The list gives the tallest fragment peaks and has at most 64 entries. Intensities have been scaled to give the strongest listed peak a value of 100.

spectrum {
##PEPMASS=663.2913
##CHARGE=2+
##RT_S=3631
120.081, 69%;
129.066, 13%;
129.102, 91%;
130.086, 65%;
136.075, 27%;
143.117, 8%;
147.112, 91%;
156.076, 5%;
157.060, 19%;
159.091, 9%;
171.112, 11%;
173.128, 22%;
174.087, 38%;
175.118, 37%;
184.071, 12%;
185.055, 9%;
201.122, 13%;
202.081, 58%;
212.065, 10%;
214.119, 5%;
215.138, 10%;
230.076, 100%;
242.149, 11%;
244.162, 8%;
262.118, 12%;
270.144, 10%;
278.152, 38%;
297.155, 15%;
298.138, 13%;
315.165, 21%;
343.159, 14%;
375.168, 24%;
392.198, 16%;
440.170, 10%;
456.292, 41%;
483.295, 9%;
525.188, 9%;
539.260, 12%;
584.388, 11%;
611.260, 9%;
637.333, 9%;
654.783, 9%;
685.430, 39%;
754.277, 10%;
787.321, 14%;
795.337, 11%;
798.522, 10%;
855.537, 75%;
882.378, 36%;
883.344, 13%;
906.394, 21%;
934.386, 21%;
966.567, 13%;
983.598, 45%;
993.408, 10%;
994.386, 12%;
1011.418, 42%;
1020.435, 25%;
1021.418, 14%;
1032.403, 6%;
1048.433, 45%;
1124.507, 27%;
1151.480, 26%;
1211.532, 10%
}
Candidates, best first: unidentified
Neutral mass: 1324.568 Da

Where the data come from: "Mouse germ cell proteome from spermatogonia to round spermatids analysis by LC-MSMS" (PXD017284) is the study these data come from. Origin (species): Mus musculus. Conditions of this sample: material: male germ cells; fraction: fraction 3. Peptides were produced with trypsin as the protease. Fragment spectra were generated by HCD and measured on Q Exactive HF.